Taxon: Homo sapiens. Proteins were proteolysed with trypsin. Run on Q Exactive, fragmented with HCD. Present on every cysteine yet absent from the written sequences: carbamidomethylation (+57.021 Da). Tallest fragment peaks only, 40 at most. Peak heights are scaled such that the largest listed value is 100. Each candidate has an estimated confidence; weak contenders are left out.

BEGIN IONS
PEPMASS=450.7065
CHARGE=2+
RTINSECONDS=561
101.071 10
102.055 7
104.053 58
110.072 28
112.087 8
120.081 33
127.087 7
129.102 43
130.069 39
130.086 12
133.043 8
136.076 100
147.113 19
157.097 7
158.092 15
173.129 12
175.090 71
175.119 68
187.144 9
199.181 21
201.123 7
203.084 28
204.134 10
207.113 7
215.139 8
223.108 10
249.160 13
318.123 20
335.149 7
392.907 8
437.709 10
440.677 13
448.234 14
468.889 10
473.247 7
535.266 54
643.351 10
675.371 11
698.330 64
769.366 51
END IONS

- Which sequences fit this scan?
  1. MAYSLCR - 0.99

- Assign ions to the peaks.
  104.053 → M immonium
112.087 → R-NH3 immonium
133.043 → C(cam) immonium
136.076 → Y immonium
158.092 → y1-NH3
173.129 → int(SL-CO)
175.090 → a2
175.119 → y1
201.123 → int(SL)
203.084 → b2
318.123 → y2-NH3
335.149 → y2
448.234 → y3
535.266 → y4
698.330 → y5
769.366 → y6

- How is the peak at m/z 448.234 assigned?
  The signal at m/z 448.234 corresponds to y3, namely the last 3 residues (LCR), charge 1+.

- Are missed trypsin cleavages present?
  Zero.

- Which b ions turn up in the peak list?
  b2.